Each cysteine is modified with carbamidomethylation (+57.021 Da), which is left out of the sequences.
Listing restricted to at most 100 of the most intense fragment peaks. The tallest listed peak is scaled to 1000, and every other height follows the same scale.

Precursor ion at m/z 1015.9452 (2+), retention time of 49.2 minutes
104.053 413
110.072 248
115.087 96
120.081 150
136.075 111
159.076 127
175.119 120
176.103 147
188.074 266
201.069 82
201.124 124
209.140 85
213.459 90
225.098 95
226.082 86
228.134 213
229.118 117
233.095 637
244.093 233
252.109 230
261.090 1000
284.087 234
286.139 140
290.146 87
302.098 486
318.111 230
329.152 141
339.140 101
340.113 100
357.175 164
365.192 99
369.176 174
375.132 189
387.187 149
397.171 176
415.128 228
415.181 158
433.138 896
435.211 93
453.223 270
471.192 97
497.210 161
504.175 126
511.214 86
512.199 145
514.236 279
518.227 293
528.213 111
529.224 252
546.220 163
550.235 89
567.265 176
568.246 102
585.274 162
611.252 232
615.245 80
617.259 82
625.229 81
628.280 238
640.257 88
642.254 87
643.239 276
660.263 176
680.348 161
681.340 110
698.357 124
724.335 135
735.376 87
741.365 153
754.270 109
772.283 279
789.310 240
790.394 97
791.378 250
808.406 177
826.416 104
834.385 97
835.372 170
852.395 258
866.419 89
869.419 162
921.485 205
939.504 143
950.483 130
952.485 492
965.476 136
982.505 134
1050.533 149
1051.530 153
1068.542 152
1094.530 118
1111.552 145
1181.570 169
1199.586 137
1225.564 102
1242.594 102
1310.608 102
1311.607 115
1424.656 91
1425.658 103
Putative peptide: MEGDLNEMEIQLNHSNR(+0.98), 85%
Modifications: citrullination on R17
Chemical formula: C81H131N25O32S2
Monoisotopic mass: 2029.8833 Da
Precursor mass error: -3.7 ppm
Cleavages seen: 14 of 16
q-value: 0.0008
Measured neutral mass: 2029.876 Da
Residues the ladder does not order: M1-E2, H14-S15
Explained peaks: [(176.10, "y1+"), (290.15, "y2+"), (514.24, "y4+"), (628.28, "y5+"), (741.37, "y6+"), (869.42, "y7+"), (982.51, "y8+"), (1111.55, "y9+"), (1242.59, "y10+"), (261.09, "b2+"), (318.11, "b3+"), (433.14, "b4+"), (546.22, "b5+"), (660.26, "b6+"), (789.31, "b7+"), (159.08, "y1-NH3+"), (497.21, "y4-NH3+"), (611.25, "y5-NH3+"), (724.34, "y6-NH3+"), (852.40, "y7-NH3+"), (965.48, "y8-NH3+"), (1094.53, "y9-NH3+"), (1225.56, "y10-NH3+"), (791.38, "y13-NH3++"), (415.13, "b4-H2O+"), (528.21, "b5-H2O+"), (642.25, "b6-H2O+"), (643.24, "b6-NH3+"), (772.28, "b7-NH3+"), (233.10, "a2+"), (518.23, "a5+"), (201.12, "internal DL-CO"), (225.10, "internal HS"), (226.08, "internal NE-H2O"), (228.13, "internal LN"), (229.12, "internal DL"), (244.09, "internal NE"), (252.11, "internal NH"), (284.09, "internal EGD-H2O"), (286.14, "internal GDL"), (302.10, "internal EGD"), (339.14, "internal NHS"), (357.18, "internal LNE"), (365.19, "internal LNH"), (375.13, "internal NEM"), (415.18, "internal EGDL"), (504.18, "internal NEME"), (104.05, "Imm-M"), (110.07, "Imm-H")]

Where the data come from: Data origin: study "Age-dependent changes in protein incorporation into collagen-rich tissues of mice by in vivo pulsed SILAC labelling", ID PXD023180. Sample source (organism): Mus musculus. Sample details: treatment: pulsed SILAC heavy lysine diet. Proteolysis: trypsin. MS2 fragmentation method: HCD.